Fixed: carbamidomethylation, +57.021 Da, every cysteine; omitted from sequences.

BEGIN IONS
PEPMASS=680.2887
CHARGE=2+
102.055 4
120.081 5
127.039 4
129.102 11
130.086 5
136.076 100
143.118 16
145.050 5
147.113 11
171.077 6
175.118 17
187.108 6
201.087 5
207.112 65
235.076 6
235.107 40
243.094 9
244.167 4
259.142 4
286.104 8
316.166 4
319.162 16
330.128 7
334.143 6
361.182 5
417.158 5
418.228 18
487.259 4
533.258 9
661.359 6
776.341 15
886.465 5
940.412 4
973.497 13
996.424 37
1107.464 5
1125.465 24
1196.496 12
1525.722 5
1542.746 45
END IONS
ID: YAEGYNEDVGDK
Conf.: secure
Formula: C58H82N14O24
Precursor error: +0.2 ppm
Share of listed intensity explained: 65%
Cleavages seen: 8 of 11
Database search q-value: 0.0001
From protein: NADH dehydrogenase [ubiquinone] 1 alpha subcomplex subunit 10, mitochondrial (ndufa10, Q6PBM0)
Location: 339-350
Neutral mass: 1358.563 Da
Order not fixed by the main ion series: G4-Y5, N6-E7, G10-D11
Matched peaks:
imm. Y: 136.076
a2: 207.112
b2: 235.107
y9: 996.424
y10: 1125.465
y4: 418.228
y3: 319.162
y7: 776.341
y11: 1196.496
y1: 147.113
y1-H2O: 129.102
y5: 533.258
internal-AE: 201.087
y10-H2O: 1107.464
y1-NH3: 130.086
imm. E: 102.055

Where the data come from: Source species: Danio rerio. Recorded for this sample: material: larval heads. The peptides result from digestion with trypsin. Which instrument? Q Exactive. These are deconvoluted peaks, so an ion of higher charge, the precursor included, can appear at its 1+ m/z.